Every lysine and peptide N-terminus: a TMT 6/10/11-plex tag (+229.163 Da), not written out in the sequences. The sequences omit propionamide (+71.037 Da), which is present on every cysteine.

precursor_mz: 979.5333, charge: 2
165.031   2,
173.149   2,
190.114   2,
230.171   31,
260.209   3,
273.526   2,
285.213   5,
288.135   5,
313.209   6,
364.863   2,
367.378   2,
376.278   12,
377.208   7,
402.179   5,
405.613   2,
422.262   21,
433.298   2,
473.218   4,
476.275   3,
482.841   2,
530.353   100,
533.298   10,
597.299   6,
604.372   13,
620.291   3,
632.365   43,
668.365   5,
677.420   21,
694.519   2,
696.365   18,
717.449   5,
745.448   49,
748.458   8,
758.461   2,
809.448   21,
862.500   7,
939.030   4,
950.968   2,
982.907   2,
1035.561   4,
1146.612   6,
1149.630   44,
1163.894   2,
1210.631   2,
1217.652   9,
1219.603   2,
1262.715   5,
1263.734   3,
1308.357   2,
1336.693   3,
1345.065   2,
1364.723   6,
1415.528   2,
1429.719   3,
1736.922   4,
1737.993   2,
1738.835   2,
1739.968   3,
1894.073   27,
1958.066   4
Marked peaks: {"376.278": "y1", "433.298": "y2", "677.420": "y4", "1149.630": "y8", "1262.715": "y9", "696.365": "b5", "809.448": "b6", "1958.066": "precursor", "230.171": "tag ion"}
Peptide candidates:
- HGSANINDRSMLGK, probability 90%
Chemical formula: C76[13C]8H142N24[15N]2O25S
Precursor error: -2.5 ppm
Intensity explained: 28%
Bonds covered: 5 of 13
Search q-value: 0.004
From protein: phospholipase D (Pld1, F6WKY8)
Residues the ladder does not order: H1-N5, N7-S10, M11-L12

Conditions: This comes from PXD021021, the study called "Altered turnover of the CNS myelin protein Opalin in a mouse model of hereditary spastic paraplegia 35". Organism(s): Mus musculus. Recorded for this sample: material: brain myelin; mixed conditions: wild type and FA2H knockout at 6, 13 and 17 months. The sample was digested using trypsin. Analysis was carried out on LTQ Orbitrap Velos. These are deconvoluted peaks, so an ion of higher charge, the precursor included, can appear at its 1+ m/z.